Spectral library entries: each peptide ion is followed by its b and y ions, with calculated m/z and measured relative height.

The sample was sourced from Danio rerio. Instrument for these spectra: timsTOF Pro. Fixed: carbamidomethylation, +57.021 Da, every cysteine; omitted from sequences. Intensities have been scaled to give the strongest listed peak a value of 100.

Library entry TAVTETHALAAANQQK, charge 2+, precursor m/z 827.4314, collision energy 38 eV
1. 272.160 / 98 b3+
2. 275.171 / 88 y2+
3. 373.208 / 56 b4+
4. 403.230 / 100 y3+
5. 502.251 / 61 b5+
6. 517.273 / 67 y4+
7. 588.310 / 53 y5+
8. 603.298 / 53 b6+
9. 659.347 / 84 y6+
10. 730.384 / 94 y7+
11. 740.357 / 73 b7+
12. 811.394 / 38 b8+
13. 843.468 / 31 y8+
14. 914.505 / 98 y9+
15. 924.479 / 75 b9+
16. 995.516 / 55 b10+
17. 1051.564 / 53 y10+
18. 1066.553 / 14 b11+
19. 1137.590 / 39 b12+
20. 1152.612 / 58 y11+
21. 1281.655 / 20 y12+
22. 1379.691 / 31 b14+
23. 1382.702 / 36 y13+

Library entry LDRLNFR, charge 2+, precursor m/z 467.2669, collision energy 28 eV
1. 229.118 / 6 b2+
2. 322.187 / 39 y2+
3. 385.219 / 51 b3+
4. 436.230 / 63 y3+
5. 498.303 / 30 b4+
6. 549.314 / 100 y4+
7. 612.346 / 65 b5+
8. 705.415 / 10 y5+
9. 759.415 / 39 b6+
10. 820.442 / 6 y6+

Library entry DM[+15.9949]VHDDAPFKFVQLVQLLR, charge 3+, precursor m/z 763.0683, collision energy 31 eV
1. 263.070 / 100 b2+
2. 288.203 / 48 y2+
3. 314.711 / 51 y5++
4. 362.138 / 10 b3+
5. 401.287 / 62 y3+
6. 435.282 / 84 y7++
7. 484.816 / 66 y8++
8. 499.197 / 52 b4+
9. 529.346 / 31 y4+
10. 586.756 / 71 b10++
11. 614.224 / 23 b5+
12. 622.398 / 53 y10++
13. 628.414 / 39 y5+
14. 660.290 / 67 b11++
15. 709.824 / 40 b12++
16. 729.251 / 46 b6+
17. 741.498 / 71 y6+
18. 744.458 / 53 y12++
19. 773.853 / 41 b13++
20. 779.977 / 25 y13++
21. 800.288 / 52 b7+
22. 830.395 / 38 b14++
23. 837.490 / 11 y14++
24. 869.557 / 11 y7+
25. 895.004 / 52 y15++
26. 897.341 / 54 b8+
27. 943.959 / 45 b16++
28. 963.533 / 27 y16++
29. 968.625 / 57 y8+
30. 1013.068 / 51 y17++
31. 1044.409 / 38 b9+
32. 1057.043 / 23 b18++
33. 1115.693 / 23 y9+
34. 1172.504 / 20 b10+

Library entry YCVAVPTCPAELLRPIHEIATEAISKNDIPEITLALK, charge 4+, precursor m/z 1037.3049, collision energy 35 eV
1. 260.197 / 9 y2+
2. 324.101 / 95 b2+
3. 331.234 / 5 y3+
4. 423.170 / 41 b3+
5. 442.776 / 6 y8++
6. 444.318 / 6 y4+
7. 494.207 / 63 b4+
8. 545.366 / 11 y5+
9. 593.275 / 100 b5+
10. 677.901 / 9 y12++
11. 690.328 / 12 b6+
12. 777.959 / 7 y14++
13. 791.376 / 5 b7+
14. 815.908 / 10 b14++
15. 884.545 / 9 y8+
16. 951.406 / 7 b8+
17. 989.505 / 9 b17++
18. 1085.104 / 9 y20++
19. 1112.656 / 11 y10+
20. 1153.634 / 9 y21++
21. 1354.794 / 11 y12+
22. 1396.709 / 12 b25++

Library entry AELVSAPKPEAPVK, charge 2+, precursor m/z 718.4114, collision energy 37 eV
1. 201.087 / 57 b2+
2. 314.171 / 46 b3+
3. 343.234 / 37 y3+
4. 413.239 / 25 b4+
5. 414.271 / 46 y4+
6. 500.271 / 20 b5+
7. 543.314 / 32 y5+
8. 571.309 / 14 b6+
9. 640.366 / 65 y6+
10. 668.361 / 17 b7+
11. 768.461 / 12 y7+
12. 865.514 / 100 y8+
13. 893.509 / 18 b9+
14. 936.551 / 10 y9+
15. 1022.552 / 11 b10+
16. 1023.583 / 33 y10+
17. 1093.589 / 23 b11+
18. 1122.652 / 18 y11+
19. 1235.736 / 18 y12+

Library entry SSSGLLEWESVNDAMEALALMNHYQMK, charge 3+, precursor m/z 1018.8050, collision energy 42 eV
1. 319.125 / 65 b4+
2. 406.212 / 30 y3+
3. 432.209 / 78 b5+
4. 532.754 / 51 y8++
5. 545.293 / 51 b6+
6. 569.275 / 67 y4+
7. 624.815 / 12 y10++
8. 674.336 / 49 b7+
9. 706.334 / 27 y5+
10. 820.377 / 39 y6+
11. 860.415 / 16 b8+
12. 883.407 / 55 y15++
13. 940.429 / 25 y16++
14. 989.457 / 40 b9+
15. 989.963 / 37 y17++
16. 1033.479 / 11 y18++
17. 1064.502 / 28 y8+
18. 1098.000 / 54 y19++
19. 1175.558 / 35 b11+
20. 1191.040 / 33 y20++
21. 1255.561 / 67 y21++
22. 1312.103 / 100 y22++
23. 1319.660 / 39 y11+

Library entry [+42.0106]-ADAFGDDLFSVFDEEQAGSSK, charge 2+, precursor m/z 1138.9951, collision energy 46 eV
1. 229.082 / 39 b2+
2. 300.119 / 68 b3+
3. 321.177 / 56 y3+
4. 378.198 / 63 y4+
5. 447.187 / 100 b4+
6. 449.235 / 63 y5+
7. 504.209 / 47 b5+
8. 577.294 / 31 y6+
9. 619.236 / 10 b6+
10. 706.337 / 35 y7+
11. 734.263 / 87 b7+
12. 835.379 / 39 y8+
13. 847.347 / 74 b8+
14. 950.406 / 52 y9+
15. 994.415 / 35 b9+
16. 1097.475 / 53 y10+
17. 1180.516 / 7 b11+
18. 1196.543 / 15 y11+
19. 1283.575 / 19 y12+
20. 1430.643 / 25 y13+
21. 1543.728 / 18 y14+

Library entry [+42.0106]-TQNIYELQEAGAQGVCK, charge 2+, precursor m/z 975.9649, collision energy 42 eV
1. 307.143 / 34 y2+
2. 406.212 / 14 y3+
3. 463.233 / 100 y4+
4. 591.292 / 55 y5+
5. 662.314 / 15 b5+
6. 662.329 / 24 y6+
7. 719.350 / 72 y7+
8. 790.388 / 63 y8+
9. 791.357 / 29 b6+
10. 904.441 / 20 b7+
11. 919.430 / 47 y9+
12. 1047.489 / 55 y10+
13. 1160.573 / 32 y11+
14. 1289.601 / 17 b11+
15. 1289.615 / 21 y12+
16. 1452.679 / 15 y13+

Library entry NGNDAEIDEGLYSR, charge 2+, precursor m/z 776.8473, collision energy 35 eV
1. 262.151 / 16 y2+
2. 286.115 / 67 b3+
3. 401.142 / 31 b4+
4. 425.214 / 83 y3+
5. 472.179 / 59 b5+
6. 538.298 / 31 y4+
7. 595.320 / 70 y5+
8. 601.221 / 78 b6+
9. 714.305 / 22 b7+
10. 724.362 / 58 y6+
11. 829.332 / 36 b8+
12. 839.389 / 83 y7+
13. 952.473 / 100 y8+
14. 1015.396 / 28 b10+
15. 1081.516 / 60 y9+
16. 1128.480 / 14 b11+
17. 1152.553 / 12 y10+
18. 1267.580 / 12 y11+
19. 1291.544 / 14 b12+

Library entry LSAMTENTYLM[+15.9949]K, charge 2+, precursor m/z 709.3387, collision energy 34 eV
1. 201.123 / 29 b2+
2. 272.160 / 75 b3+
3. 294.148 / 100 y2+
4. 403.201 / 97 b4+
5. 407.232 / 23 y3+
6. 504.249 / 36 b5+
7. 570.296 / 56 y4+
8. 633.291 / 13 b6+
9. 671.343 / 7 y5+
10. 747.334 / 39 b7+
11. 785.386 / 36 y6+
12. 848.382 / 7 b8+
13. 914.429 / 58 y7+
14. 1011.445 / 26 b9+
15. 1015.477 / 35 y8+
16. 1146.517 / 37 y9+
17. 1217.554 / 42 y10+
18. 1271.565 / 13 b11+
19. 1304.586 / 34 y11+

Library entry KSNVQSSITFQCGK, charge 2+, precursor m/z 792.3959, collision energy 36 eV
1. 330.177 / 77 b3+
2. 364.165 / 52 y3+
3. 429.246 / 75 b4+
4. 492.223 / 71 y4+
5. 557.304 / 38 b5+
6. 639.292 / 44 y5+
7. 644.336 / 81 b6+
8. 731.368 / 73 b7+
9. 740.340 / 19 y6+
10. 844.452 / 23 b8+
11. 853.424 / 17 y7+
12. 940.456 / 58 y8+
13. 945.500 / 65 b9+
14. 1027.488 / 48 y9+
15. 1155.546 / 21 y10+
16. 1220.627 / 100 b11+

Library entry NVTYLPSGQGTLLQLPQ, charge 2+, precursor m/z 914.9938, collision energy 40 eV
1. 214.119 / 40 b2+
2. 244.129 / 100 y2+
3. 315.166 / 49 b3+
4. 357.213 / 90 y3+
5. 478.230 / 43 b4+
6. 485.272 / 10 y4+
7. 591.314 / 83 b5+
8. 598.356 / 21 y5+
9. 688.366 / 33 b6+
10. 711.440 / 10 y6+
11. 775.398 / 10 b7+
12. 812.488 / 64 y7+
13. 869.509 / 35 y8+
14. 960.479 / 49 b9+
15. 997.568 / 18 y9+
16. 1017.500 / 11 b10+
17. 1054.589 / 22 y10+
18. 1118.548 / 9 b11+
19. 1231.632 / 24 b12+
20. 1238.674 / 31 y12+
21. 1344.716 / 25 b13+
22. 1351.758 / 48 y13+
23. 1472.774 / 9 b14+
24. 1585.858 / 10 b15+

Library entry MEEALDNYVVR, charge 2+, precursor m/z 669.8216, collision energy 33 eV
1. 261.090 / 17 b2+
2. 373.256 / 33 y3+
3. 390.133 / 43 b3+
4. 461.170 / 17 b4+
5. 536.319 / 19 y4+
6. 574.254 / 10 b5+
7. 650.362 / 42 y5+
8. 689.281 / 28 b6+
9. 765.389 / 100 y6+
10. 878.473 / 28 y7+
11. 949.510 / 57 y8+
12. 966.387 / 9 b8+
13. 1065.456 / 6 b9+
14. 1078.553 / 24 y9+
15. 1207.595 / 7 y10+

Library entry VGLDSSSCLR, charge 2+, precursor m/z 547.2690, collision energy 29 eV
1. 270.181 / 10 b3+
2. 385.208 / 100 b4+
3. 448.234 / 41 y3+
4. 535.266 / 43 y4+
5. 622.298 / 42 y5+
6. 709.330 / 81 y6+
7. 824.357 / 47 y7+
8. 937.441 / 23 y8+
9. 994.462 / 54 y9+